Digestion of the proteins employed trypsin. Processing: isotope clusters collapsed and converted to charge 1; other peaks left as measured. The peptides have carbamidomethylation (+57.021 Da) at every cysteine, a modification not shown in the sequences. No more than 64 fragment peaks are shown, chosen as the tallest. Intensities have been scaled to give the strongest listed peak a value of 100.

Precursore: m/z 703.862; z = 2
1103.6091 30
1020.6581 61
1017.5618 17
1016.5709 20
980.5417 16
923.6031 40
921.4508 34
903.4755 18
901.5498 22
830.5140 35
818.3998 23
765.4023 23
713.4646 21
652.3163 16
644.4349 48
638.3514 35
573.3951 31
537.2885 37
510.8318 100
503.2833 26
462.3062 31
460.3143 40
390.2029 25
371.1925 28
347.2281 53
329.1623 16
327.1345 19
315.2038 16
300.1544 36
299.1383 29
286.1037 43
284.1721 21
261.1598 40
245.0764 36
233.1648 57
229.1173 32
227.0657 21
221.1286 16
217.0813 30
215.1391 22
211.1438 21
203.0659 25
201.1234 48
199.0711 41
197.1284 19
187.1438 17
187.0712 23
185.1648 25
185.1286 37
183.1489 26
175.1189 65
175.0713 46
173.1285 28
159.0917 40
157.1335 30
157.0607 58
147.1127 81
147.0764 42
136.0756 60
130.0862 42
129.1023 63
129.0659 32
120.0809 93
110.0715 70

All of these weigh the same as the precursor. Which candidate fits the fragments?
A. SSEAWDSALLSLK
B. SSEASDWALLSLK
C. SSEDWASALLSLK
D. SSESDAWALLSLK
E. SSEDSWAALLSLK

D = SSESDAWALLSLK. The b and y ion matches total 7 for A, 8 for B, 7 for C, 10 for D and 8 for E.

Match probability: 99%
Explained peaks: 147.1127 (y1) | 347.2281 (y3) | 460.3143 (y4) | 573.3951 (y5) | 644.4349 (y6) | 830.5140 (y7) | 901.5498 (y8) | 1016.5709 (y9) | 1103.6091 (y10) | 175.0713 (b2) | 129.1023 (y1-H2O) | 130.0862 (y1-NH3) | 157.0607 (b2-H2O) | 286.1037 (b3-H2O) | 147.0764 (a2) | 329.1623 (int. AWA) | 159.0917 (Imm-W)